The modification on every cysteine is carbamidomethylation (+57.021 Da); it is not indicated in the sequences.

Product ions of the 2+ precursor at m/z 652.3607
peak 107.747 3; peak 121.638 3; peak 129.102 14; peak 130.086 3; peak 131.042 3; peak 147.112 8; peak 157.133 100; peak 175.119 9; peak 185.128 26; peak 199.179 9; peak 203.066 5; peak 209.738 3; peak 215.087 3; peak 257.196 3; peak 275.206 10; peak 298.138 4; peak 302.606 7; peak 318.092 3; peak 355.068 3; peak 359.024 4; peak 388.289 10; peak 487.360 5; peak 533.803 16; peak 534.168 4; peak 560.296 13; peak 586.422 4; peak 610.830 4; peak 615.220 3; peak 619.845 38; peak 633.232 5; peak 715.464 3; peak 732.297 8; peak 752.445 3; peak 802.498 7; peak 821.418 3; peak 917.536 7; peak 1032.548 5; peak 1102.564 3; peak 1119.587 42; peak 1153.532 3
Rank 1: AISDDSEVVLKK
Posterior probability: 0.99
Competing matches: n/a
Elemental formula: C56H98N14O21 | Calculated monoisotopic mass: 1302.7031 Da | Mass error: +2.9 ppm | Cleavages seen: 10 of 11 | Protein's organism: Aspergillus brasiliensis | Precursor neutral mass: 1302.707 Da | Cleavage: one end was not made by the enzyme
Interpreted peaks: {"y1-H2O": 129.102, "y1-NH3": 130.086, "y1": 147.112, "a2": 157.133, "b2": 185.128, "internal SD": 203.066, "y2-H2O": 257.196, "y2": 275.206, "internal SDD": 318.092, "y3": 388.289, "y4": 487.360, "y10^2": 560.296, "y5": 586.422, "y6": 715.464, "y7": 802.498, "y8": 917.536, "y9": 1032.548, "y10-NH3": 1102.564, "y10": 1119.587}

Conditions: Origin (species): Aspergillus brasiliensis CBS 101740. Sample details: strain: CBS 101740; material: conidia; treatment: untreated control; dose: 0 J/cm2. Enzymatic digestion was performed using trypsin. Spectra from Q Exactive HF.